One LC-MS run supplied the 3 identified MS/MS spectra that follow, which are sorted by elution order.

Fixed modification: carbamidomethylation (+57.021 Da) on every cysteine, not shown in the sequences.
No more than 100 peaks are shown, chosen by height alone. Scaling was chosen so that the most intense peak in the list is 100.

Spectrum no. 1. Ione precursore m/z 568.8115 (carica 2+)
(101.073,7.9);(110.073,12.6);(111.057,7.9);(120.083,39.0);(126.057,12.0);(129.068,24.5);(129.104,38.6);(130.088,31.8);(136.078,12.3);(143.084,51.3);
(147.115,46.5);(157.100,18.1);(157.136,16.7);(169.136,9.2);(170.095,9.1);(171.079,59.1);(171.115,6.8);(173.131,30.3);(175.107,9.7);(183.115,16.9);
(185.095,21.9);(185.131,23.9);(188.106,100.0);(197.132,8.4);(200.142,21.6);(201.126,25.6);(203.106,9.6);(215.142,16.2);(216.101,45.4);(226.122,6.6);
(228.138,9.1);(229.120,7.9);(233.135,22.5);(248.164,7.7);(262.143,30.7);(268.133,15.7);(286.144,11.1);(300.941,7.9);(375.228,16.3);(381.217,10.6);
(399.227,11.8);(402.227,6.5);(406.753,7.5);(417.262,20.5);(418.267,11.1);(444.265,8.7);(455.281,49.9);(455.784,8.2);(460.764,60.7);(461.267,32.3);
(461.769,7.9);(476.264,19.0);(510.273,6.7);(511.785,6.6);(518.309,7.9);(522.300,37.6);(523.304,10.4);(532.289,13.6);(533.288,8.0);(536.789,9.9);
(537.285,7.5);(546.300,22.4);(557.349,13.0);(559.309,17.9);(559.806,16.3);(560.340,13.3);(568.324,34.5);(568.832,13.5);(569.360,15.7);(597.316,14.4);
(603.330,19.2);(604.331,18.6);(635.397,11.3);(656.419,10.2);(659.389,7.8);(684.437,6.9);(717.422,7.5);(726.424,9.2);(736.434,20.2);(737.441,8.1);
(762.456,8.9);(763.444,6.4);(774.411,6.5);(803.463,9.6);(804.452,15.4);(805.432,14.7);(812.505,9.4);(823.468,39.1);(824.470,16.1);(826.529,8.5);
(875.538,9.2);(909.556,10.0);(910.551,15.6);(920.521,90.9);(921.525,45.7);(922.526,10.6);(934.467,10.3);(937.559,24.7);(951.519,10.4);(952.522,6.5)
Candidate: NTPSTIFIDK selected as M+1
Confidence in the match: secure
Close rivals: none in contention
Annotation:
* 147.115 = y1
* 262.143 = y2
* 375.228 = y3
* 522.300 = y4
* 736.434 = y6
* 823.468 = y7
* 920.521 = y8
* 460.764 = y8 2+
* 216.101 = b2
* 129.104 = y1-H2O
* 130.088 = y1-NH3
* 188.106 = a2
* 559.309 = parent-H2O 2+
* 268.133 = int(TPS-H2O)
* 286.144 = int(TPS)
* 399.227 = int(PSTI)
* 546.300 = int(PSTIF)
* 659.389 = int(PSTIFI)
* 120.083 = imm. F
* 461.267 = y8 2+ M+1
* 461.769 = y8 2+ M+2
* 523.304 = y4 M+1
* 559.806 = parent-H2O 2+ M+1
* 737.441 = y6 M+1
* 824.470 = y7 M+1
* 921.525 = y8 M+1
* 922.526 = y8 M+2

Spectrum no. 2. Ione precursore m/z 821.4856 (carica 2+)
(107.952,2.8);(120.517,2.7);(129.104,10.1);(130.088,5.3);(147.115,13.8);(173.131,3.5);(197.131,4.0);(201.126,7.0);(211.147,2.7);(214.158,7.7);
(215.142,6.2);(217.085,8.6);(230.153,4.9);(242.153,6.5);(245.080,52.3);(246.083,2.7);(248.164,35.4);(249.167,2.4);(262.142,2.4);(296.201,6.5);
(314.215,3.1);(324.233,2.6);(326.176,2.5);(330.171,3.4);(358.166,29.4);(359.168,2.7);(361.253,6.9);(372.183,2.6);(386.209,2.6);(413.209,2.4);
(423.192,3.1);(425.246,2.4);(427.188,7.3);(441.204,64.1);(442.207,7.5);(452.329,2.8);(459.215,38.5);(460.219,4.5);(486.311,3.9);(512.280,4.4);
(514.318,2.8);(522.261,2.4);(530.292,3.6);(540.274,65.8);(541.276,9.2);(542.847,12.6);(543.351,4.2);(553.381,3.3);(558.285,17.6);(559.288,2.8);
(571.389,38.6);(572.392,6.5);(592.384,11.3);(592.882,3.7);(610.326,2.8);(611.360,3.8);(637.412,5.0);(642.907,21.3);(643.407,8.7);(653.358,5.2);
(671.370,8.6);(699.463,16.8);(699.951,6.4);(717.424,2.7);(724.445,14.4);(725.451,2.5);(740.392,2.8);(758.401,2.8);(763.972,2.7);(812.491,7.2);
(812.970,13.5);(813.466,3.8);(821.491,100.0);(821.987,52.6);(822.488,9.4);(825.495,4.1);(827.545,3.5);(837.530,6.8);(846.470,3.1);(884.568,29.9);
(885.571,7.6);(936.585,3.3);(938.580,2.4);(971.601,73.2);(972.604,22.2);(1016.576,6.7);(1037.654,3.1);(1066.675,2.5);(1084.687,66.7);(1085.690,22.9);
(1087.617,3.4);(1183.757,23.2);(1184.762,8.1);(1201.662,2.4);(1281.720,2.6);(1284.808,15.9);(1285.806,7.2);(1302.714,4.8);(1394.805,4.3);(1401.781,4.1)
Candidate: DELTVISGQKPLITK
Confidence in the match: secure
Close rivals: none in contention
Annotation:
* 147.115 = y1
* 248.164 = y2
* 361.253 = y3
* 571.389 = y5
* 827.545 = y7
* 884.568 = y8
* 971.601 = y9
* 1084.687 = y10
* 542.847 = y10 2+
* 1183.757 = y11
* 592.384 = y11 2+
* 1284.808 = y12
* 642.907 = y12 2+
* 763.972 = y14 2+
* 245.080 = b2
* 358.166 = b3
* 459.215 = b4
* 558.285 = b5
* 671.370 = b6
* 758.401 = b7
* 1281.720 = b12
* 1394.805 = b13
* 129.104 = y1-H2O
* 130.088 = y1-NH3
* 230.153 = y2-H2O
* 553.381 = y5-H2O
* 1066.675 = y10-H2O
* 441.204 = b4-H2O
* 540.274 = b5-H2O
* 653.358 = b6-H2O
* 740.392 = b7-H2O
* 217.085 = a2
* 330.171 = a3
* 530.292 = a5
* 812.970 = parent-NH3 2+
* 821.491 = parent 2+
* 173.131 = int(TV-CO)
* 197.131 = int(LT-H2O)
* 201.126 = int(TV)
* 211.147 = int(PL)
* 215.142 = int(LT)
* 324.233 = int(PLI)
* 386.209 = int(ISGQ)
* 452.329 = int(KPLI)
* 246.083 = b2 M+1
* 249.167 = y2 M+1
* 359.168 = b3 M+1
* 442.207 = b4-H2O M+1
* 460.219 = b4 M+1
* 541.276 = b5-H2O M+1
* 543.351 = y10 2+ M+1
* 559.288 = b5 M+1
* 572.392 = y5 M+1
* 592.882 = y11 2+ M+1
* 643.407 = y12 2+ M+1
* 813.466 = parent-NH3 2+ M+1
* 821.987 = parent 2+ M+1
* 822.488 = parent 2+ M+2
* 885.571 = y8 M+1
* 972.604 = y9 M+1
* 1085.690 = y10 M+1
* 1184.762 = y11 M+1
* 1285.806 = y12 M+1

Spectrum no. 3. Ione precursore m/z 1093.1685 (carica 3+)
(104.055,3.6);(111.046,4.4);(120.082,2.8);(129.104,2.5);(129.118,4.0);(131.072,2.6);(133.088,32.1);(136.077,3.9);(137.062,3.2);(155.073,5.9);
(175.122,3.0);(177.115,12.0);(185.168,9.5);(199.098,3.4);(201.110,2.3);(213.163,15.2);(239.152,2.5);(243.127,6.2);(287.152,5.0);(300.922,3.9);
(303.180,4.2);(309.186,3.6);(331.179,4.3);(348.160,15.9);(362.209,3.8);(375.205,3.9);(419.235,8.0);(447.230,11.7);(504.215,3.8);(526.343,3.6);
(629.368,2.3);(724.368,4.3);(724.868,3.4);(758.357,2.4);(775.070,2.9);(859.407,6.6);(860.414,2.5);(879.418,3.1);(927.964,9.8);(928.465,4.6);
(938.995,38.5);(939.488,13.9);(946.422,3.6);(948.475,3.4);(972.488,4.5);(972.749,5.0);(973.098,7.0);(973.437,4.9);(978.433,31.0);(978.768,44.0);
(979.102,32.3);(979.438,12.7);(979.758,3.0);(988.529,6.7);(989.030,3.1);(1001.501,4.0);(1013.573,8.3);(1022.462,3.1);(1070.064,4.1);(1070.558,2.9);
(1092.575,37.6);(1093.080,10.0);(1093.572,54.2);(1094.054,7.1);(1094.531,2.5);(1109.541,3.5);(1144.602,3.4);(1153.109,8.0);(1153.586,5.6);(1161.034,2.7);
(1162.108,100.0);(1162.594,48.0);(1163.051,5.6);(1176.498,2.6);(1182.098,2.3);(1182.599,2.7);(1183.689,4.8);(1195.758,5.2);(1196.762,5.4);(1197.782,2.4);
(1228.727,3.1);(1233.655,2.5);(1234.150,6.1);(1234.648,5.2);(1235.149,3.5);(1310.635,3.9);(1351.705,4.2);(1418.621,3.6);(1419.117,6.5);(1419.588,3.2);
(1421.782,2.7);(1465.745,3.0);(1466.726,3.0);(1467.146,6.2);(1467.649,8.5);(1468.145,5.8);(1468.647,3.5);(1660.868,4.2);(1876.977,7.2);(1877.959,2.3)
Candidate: VIMPPMGTNFANMDGSFNNEHITYYEQR selected as M+1
Confidence in the match: probable
Close rivals: none in contention
Annotation:
* 175.122 = y1
* 303.180 = y2
* 758.357 = y5
* 859.407 = y6
* 972.488 = y7
* 1109.541 = y8
* 879.418 = y14 2+
* 1418.621 = y24 2+
* 1467.146 = y25 2+
* 978.433 = y25 3+
* 213.163 = b2
* 185.168 = a2
* 104.055 = imm. M
* 120.082 = imm. F
* 136.077 = imm. Y
* 860.414 = y6 M+1
* 978.768 = y25 3+ M+1
* 979.102 = y25 3+ M+2
* 979.438 = y25 3+ M+3
* 1419.117 = y24 2+ M+1
* 1467.649 = y25 2+ M+1
* 1468.145 = y25 2+ M+2
* 1468.647 = y25 2+ M+3

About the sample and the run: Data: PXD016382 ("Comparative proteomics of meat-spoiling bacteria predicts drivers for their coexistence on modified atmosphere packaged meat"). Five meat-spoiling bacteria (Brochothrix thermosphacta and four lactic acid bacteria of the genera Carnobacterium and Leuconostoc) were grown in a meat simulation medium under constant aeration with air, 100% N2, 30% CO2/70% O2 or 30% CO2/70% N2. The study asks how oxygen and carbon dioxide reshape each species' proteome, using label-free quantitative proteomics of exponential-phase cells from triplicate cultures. Sample conditions: material: bacterial cells; medium: meat simulation medium; time: exponential growth phase. Digestion: trypsin. Instrument: Q Exactive HF-X; fragmentation: HCD.